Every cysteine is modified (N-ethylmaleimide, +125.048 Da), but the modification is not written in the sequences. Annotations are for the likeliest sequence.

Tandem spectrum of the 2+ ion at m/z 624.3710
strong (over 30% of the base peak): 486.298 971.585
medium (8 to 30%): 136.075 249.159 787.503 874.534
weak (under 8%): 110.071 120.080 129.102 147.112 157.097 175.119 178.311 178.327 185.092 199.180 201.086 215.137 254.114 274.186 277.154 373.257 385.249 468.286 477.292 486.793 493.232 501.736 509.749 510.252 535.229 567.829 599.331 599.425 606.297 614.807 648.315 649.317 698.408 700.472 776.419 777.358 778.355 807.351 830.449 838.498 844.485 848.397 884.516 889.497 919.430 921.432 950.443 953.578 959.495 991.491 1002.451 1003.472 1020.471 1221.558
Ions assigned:
y1 +R	175.12
y2 +V	274.19
y3 +V	373.26
y5 +LL	599.43
y6 +T	700.47
y7 +S	787.50
y8 +S	874.53
y9 +P	971.59
y9^2	486.30
y10^2 +Y	567.83
b2 +LY	277.15
b6	649.32
y7-H2O^2	385.25
y9-H2O	953.58
y9-H2O^2	477.29
a2	249.16
PS-CO internal	157.10
PS internal	185.09
TL internal	215.14
imm(Y)	136.08
Top candidate: LYPSSTLLVVR [99%]
PTMs: none
Chemical formula: C58H98N14O16
Precursor error: -0.9 ppm
Explained intensity: 79%
Precursor neutral mass: 1246.727 Da
Probable second peptide in the scan: SGTPHYYLTAEINMDR (3+), giving y4 535.23, y5 648.32, y6 777.36, y7 848.40, b8 919.43, b9 1020.47

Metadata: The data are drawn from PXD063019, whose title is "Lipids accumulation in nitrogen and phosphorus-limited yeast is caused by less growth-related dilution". Organisms in this study: Yarrowia lipolytica and Rhodotorula toruloides. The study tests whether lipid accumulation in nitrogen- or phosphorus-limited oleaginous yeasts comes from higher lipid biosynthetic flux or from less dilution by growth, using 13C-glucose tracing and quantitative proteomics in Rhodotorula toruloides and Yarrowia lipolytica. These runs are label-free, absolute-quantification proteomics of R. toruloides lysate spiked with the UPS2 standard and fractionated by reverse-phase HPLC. Experimental condition: strain: IFO0880; material: cells; method: label-free data-dependent acquisition, Orbitrap Fusion Lumos. Digest: trypsin. Fragment ions were generated by HCD.